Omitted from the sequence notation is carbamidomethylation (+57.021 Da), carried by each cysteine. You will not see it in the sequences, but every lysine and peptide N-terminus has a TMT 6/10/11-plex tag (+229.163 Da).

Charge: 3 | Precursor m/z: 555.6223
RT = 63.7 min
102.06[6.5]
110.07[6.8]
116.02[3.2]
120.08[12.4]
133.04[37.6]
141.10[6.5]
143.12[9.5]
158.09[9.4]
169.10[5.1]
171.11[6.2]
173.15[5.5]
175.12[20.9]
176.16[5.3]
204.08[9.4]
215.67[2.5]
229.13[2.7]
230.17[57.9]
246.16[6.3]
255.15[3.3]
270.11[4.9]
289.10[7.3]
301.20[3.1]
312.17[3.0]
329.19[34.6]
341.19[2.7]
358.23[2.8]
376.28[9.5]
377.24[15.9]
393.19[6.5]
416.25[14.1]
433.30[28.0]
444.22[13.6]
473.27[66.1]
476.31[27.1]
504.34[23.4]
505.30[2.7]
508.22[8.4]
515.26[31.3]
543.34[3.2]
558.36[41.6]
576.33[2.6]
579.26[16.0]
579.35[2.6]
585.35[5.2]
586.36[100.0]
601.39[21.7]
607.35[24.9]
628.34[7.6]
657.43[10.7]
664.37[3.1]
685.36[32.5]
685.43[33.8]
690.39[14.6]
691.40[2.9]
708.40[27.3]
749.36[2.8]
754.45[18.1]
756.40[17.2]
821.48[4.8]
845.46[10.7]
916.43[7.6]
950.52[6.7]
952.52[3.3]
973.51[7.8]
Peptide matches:
  WGLVCAGLADM(+15.99)AR [near certain]
PTMs: oxidation on M11; Calculated mass: 1663.8377 Da; Precursor error: +4.4 ppm; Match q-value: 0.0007; Protein: Mitochondrial pyruvate carrier 2 (Mpc2, Q9D023); Position in protein: 50-62; Organism: Mus musculus
Peak identities:
102.06[6.5] unknown
110.07[6.8] unknown
116.02[3.2] unknown
120.08[12.4] unknown
133.04[37.6] Imm-C(cam)
141.10[6.5] unknown
143.12[9.5] unknown
158.09[9.4] y1-NH3
169.10[5.1] unknown
171.11[6.2] unknown
173.15[5.5] unknown
175.12[20.9] y1
176.16[5.3] unknown
204.08[9.4] unknown
215.67[2.5] unknown
229.13[2.7] y2-NH3
230.17[57.9] whole tag
246.16[6.3] y2
255.15[3.3] unknown
270.11[4.9] unknown
289.10[7.3] int. CAG
301.20[3.1] unknown
312.17[3.0] unknown
329.19[34.6] y3-CH4SO
341.19[2.7] unknown
358.23[2.8] unknown
376.28[9.5] unknown
377.24[15.9] unknown
393.19[6.5] y3
416.25[14.1] b1
433.30[28.0] unknown
444.22[13.6] y4-CH4SO
473.27[66.1] b2
476.31[27.1] unknown
504.34[23.4] unknown
505.30[2.7] unknown
508.22[8.4] y4
515.26[31.3] y5-CH4SO
543.34[3.2] unknown
558.36[41.6] a3
576.33[2.6] unknown
579.26[16.0] y5
579.35[2.6] unknown
585.35[5.2] unknown
586.36[100.0] b3
601.39[21.7] unknown
607.35[24.9] unknown
628.34[7.6] y6-CH4SO
657.43[10.7] a4
664.37[3.1] unknown
685.36[32.5] y7-CH4SO
685.43[33.8] b4
690.39[14.6] unknown
691.40[2.9] unknown
708.40[27.3] unknown
749.36[2.8] y7
754.45[18.1] unknown
756.40[17.2] y8-CH4SO
821.48[4.8] unknown
845.46[10.7] b5
916.43[7.6] y9-CH4SO
950.52[6.7] unknown
952.52[3.3] unknown
973.51[7.8] b7

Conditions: organism=Mus musculus. Gastrocnemius or tibialis anterior lysed in SDC, trypsin digested, TMT 10-plex labeled, high-pH fractionated into 12 fractions; nanoLC (EASY-nLC 1000, C18, 90 min gradient) on Q Exactive HF, HCD. The sample: material: skeletal muscle. Cleaved with trypsin. Note that the instrument was Q Exactive HF.